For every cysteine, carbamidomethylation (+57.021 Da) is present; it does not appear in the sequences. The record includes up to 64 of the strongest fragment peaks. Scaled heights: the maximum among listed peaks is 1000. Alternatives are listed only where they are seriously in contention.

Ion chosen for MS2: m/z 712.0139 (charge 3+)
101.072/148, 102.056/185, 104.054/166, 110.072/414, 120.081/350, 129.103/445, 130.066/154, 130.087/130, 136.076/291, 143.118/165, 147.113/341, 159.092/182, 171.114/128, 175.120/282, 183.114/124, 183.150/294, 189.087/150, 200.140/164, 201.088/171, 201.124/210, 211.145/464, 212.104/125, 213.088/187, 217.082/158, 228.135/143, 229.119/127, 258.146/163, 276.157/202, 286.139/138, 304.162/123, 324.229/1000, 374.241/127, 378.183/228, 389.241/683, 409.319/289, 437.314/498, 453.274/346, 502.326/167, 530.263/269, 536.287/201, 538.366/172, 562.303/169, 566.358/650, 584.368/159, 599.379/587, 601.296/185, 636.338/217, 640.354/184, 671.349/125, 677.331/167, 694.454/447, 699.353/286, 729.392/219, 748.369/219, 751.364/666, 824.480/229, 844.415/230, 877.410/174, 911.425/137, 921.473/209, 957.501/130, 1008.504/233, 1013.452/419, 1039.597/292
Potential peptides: {"KPMPNWGSDLSGIDFDNIK": "90%"}
Formula: C95H144N24O30S
Theoretical neutral mass: 2133.0201 Da
Precursor mass error: -0.1 ppm
Backbone bonds with an ion: 7 of 18
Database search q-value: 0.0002
Source protein: FeS cluster assembly protein SufB (sufB, A0ABY3Z8R3)
Protein positions: 68-86
Protein's organism: Streptomyces rimosus
Stretches of unproven order: K1-D9, G12-I13, F15-D16, N17-I18
Fragment ions: 147.113 [y1+], 374.241 [y3+], 636.338 [y5+], 751.364 [y6+], 921.473 [y8+], 1008.504 [y9+], 1013.452 [b9+], 129.103 [y1-H2O+], 130.087 [y1-NH3+], 104.054 [imm(M)], 120.081 [imm(F)], 159.092 [imm(W)]

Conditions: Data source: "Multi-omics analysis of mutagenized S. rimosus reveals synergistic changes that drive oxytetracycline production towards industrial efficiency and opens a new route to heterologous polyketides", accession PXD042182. The sample was sourced from Streptomyces rimosus subsp. rimosus. Conditions of this sample: material: cells. The digesting enzyme was trypsin. Spectra were acquired on Q Exactive HF. Where isotope peaks gave a fragment's charge, it was converted to its singly charged m/z.